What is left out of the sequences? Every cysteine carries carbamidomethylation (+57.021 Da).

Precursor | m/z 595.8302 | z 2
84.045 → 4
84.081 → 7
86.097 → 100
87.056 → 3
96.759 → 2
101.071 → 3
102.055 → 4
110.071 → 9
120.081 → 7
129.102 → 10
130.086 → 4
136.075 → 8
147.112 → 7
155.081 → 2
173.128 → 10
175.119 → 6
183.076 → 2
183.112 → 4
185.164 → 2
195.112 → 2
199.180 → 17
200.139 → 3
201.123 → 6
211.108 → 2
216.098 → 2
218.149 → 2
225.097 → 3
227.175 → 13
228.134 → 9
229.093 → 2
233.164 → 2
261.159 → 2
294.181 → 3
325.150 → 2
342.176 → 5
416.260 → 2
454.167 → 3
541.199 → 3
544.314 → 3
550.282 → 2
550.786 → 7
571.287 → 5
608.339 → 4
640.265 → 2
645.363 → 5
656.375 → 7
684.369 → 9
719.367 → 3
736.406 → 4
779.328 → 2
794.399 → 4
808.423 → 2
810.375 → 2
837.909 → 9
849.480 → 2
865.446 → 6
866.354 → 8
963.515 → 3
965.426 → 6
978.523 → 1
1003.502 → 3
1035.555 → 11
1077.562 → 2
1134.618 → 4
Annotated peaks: y1 = 147.11 | y2 = 294.18 | y5 2+ = 261.16 | y6 = 608.34 | y7 = 736.41 | y8 = 849.48 | y9 = 963.52 | y10 = 1077.56 | b2 = 228.13 | b3 = 342.18 | y1-H2O = 129.10 | y1-NH3 = 130.09 | y7-NH3 = 719.37 | b2-NH3 = 211.11 | b3-NH3 = 325.15 | a2 = 200.14 | int(QS) = 216.10 | int(NN) = 229.09 | immonium Q-NH3 = 84.05 | immonium K-NH3 = 84.08 | immonium L/I = 86.10 | immonium N = 87.06 | immonium Q = 101.07 | immonium F = 120.08
Peptide matches:
* INNLQSGAVFK 0.99
Monoisotopic mass: 1189.6455 Da; Error: +0.3 ppm; Intensity explained: 49%; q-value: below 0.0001; Protein: Uncharacterized protein (TRIADDRAFT_54964, B3RTH1); Protein positions: 79-89; Neutral mass: 1189.646 Da
Probably mixed in: ISNDSHVGLGYTQQLR, 3+, precursor 596.64. Ions: y1 = 175.12 | b2 = 201.12 | y3 = 416.26 | y5 = 645.36 | b8 = 810.38 | y7 = 865.45 | y9 = 1035.56 | y10 = 1134.62

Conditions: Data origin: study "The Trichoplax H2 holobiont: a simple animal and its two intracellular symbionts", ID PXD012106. Sampled organism(s): Trichoplax sp. H2. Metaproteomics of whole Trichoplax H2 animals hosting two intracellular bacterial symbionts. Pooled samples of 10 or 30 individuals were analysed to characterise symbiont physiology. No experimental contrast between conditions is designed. Experimental condition: material: whole animals. Digested with trypsin. Instrument = Q Exactive; fragmentation = HCD.